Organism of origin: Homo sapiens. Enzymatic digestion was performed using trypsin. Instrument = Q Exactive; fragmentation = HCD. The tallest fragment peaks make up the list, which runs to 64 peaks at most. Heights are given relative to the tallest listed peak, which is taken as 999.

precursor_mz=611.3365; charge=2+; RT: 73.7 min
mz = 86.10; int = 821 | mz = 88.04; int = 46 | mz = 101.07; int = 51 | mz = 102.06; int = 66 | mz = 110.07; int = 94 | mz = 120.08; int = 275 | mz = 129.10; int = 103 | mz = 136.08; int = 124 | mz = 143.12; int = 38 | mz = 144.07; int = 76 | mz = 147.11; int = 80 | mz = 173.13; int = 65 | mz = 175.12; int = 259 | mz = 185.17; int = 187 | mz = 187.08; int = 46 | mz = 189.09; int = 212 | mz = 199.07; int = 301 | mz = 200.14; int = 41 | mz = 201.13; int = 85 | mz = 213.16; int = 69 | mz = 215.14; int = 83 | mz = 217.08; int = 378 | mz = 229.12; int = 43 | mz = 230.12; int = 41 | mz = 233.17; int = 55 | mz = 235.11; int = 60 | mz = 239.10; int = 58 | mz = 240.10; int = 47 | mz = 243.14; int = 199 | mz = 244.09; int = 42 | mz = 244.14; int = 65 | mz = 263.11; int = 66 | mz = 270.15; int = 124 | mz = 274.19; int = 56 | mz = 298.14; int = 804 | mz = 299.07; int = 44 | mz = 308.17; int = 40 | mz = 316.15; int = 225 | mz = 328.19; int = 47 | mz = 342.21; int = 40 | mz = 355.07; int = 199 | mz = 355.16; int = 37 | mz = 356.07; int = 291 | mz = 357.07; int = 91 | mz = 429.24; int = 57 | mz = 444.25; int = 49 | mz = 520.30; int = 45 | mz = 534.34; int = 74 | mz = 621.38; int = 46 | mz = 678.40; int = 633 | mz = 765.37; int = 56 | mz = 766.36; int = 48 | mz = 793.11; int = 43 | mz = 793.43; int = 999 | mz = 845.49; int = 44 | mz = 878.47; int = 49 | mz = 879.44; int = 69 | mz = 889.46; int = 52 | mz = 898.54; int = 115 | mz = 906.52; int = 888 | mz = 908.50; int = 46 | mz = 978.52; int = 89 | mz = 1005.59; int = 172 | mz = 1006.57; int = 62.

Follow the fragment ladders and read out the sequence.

The precursor at m/z 611.3365, charge 2+, has a neutral mass of 1220.658 Da.

The y-ion series, read from the C-terminus, with a start of 19.018 (water plus a proton):
y1 175.12: +156.10 = R
y2 274.19: +99.07 = V
y4 534.34: +260.15 = maybe F + L/I; order not shown
y5 621.38: +87.04 = S
y6 678.40: +57.02 = G
y7 793.43: +115.03 = D
y8 906.52: +113.09 = L/I
y9 1005.59: +99.07 = V
How far from the last y ion to MH+? 216.08 = maybe D + T, or E + S; order not shown

Starting from a proton (1.007), the b series reads from the N-terminus:
b2 217.08: +216.07 = maybe D + T, or E + S; order not shown
b3 316.15: +99.07 = V
b4 429.24: +113.09 = L/I

Partial sequence: {216.07}VLDGS{260.15}VR. L = Leu or Ile.

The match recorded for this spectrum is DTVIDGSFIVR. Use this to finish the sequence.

- DT: calculated 216.075, observed 216.07
- FI: calculated 260.152, observed 260.15
Peptide mass: 1220.640 Da (calculated).

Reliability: 0.99
Assignments:
  86.10 immonium L/I
  88.04 a1
  120.08 immonium F
  173.13 internal-TV-CO
  175.12 y1
  185.17 internal-VI-CO
  189.09 a2
  199.07 b2-H2O
  201.13 internal-TV
  213.16 internal-VI
  217.08 b2
  229.12 internal-ID
  235.11 internal-SF
  274.19 y2
  298.14 b3-H2O
  316.15 b3
  328.19 internal-VID
  429.24 b4
  534.34 y4
  621.38 y5
  678.40 y6
  793.43 y7
  906.52 y8
  1005.59 y9